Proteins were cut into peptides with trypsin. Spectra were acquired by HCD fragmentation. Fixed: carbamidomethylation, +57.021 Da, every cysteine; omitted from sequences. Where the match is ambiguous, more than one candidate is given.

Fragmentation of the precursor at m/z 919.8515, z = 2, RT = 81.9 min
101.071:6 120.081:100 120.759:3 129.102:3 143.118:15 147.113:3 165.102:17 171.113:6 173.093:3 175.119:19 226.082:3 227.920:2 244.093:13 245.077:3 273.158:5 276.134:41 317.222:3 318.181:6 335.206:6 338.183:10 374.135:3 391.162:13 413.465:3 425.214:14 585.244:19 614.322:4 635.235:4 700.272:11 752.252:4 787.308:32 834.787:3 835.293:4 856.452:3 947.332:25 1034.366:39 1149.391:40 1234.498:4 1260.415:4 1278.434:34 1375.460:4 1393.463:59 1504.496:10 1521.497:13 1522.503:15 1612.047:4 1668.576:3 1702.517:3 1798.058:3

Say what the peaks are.
immonium F at 120.081; y11 at 1393.463; int(FQ) at 276.134; y9 at 1149.391; y8 at 1034.366; y10 at 1278.434; y6 at 787.308; y7 at 947.332; y4 at 585.244; y1 at 175.119; a2 at 143.118; y3 at 425.214; int(QD) at 244.093; int(FQD) at 391.162; y5 at 700.272; y12-NH3 at 1504.496; y2 at 338.183; b2 at 171.113; immonium Q at 101.071; b3 at 318.181; y10-H2O at 1260.415; y11-H2O at 1375.460; y12-H2O++ at 752.252; y13 at 1668.576; int(DE) at 245.077

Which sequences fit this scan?
#1 GLFQDEDSCSDCSYR | very high, 99%

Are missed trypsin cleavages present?
Missed cleavages: none.